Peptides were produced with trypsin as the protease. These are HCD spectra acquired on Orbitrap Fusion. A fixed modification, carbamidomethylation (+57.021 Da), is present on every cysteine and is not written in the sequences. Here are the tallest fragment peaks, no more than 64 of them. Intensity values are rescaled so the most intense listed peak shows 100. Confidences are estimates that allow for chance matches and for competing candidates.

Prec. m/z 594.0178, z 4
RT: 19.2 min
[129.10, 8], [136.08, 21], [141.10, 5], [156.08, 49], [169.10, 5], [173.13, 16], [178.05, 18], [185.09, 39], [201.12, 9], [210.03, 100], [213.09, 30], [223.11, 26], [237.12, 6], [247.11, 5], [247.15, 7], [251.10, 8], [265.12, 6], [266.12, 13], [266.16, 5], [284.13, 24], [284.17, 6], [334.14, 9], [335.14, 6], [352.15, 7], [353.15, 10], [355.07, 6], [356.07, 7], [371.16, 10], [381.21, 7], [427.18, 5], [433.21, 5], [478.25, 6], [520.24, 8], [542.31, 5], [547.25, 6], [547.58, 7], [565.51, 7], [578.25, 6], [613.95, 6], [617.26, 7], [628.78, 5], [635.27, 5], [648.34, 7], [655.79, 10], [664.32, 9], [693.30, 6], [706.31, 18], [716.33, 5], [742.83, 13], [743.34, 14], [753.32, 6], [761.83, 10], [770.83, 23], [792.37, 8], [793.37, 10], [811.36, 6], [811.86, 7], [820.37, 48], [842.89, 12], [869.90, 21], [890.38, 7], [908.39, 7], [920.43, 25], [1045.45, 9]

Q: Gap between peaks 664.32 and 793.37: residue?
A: A residue mass of 129.04, that of glutamate (E), matches the observed gap of 129.05.

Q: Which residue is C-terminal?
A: Histidine (H)

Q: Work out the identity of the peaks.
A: y1 +H 156.08, y2 +K 284.17, y4 +GH 478.25, y6 +GE 664.32, y7 +E 793.37, y8 +D 908.39, y9 +H 1045.45, y11²⁺ +HQ 655.79, y12²⁺ +T 706.31, y13²⁺ +E 770.83, y14²⁺ +V 820.37, y14³⁺ 547.25, y15²⁺ +V 869.90, y16²⁺ +T 920.43, y16³⁺ 613.95, b2 +DP 213.09, b3 +A 284.13, b4 +S 371.16, b6 +YT 635.27, y2-H2O 266.16, y8-H2O 890.38, y10-H2O²⁺ 578.25, y13-H2O²⁺ 761.83, y14-H2O²⁺ 811.36, b3-H2O 266.12, b4-H2O 353.15, b6-H2O 617.26, b7-H2O 716.33, a2 185.09, int PA-CO 141.10, int PA 169.10, int TV-CO 173.13, int TV 201.12, int SY-CO 223.11, int YT-CO 237.12, int YT-H2O 247.11, int SY 251.10, int YT 265.12, int SYT-H2O 334.14, int SYT 352.15, int PASYT 520.24, Imm-Y 136.08, y14³⁺ isotope 547.58, y14-H2O²⁺ isotope 811.86

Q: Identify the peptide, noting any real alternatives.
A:
#1 DPASYTVVETHQHDEGEGHKH	firm

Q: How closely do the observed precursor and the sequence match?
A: Calc. m/z 594.0177, error +0.1 ppm.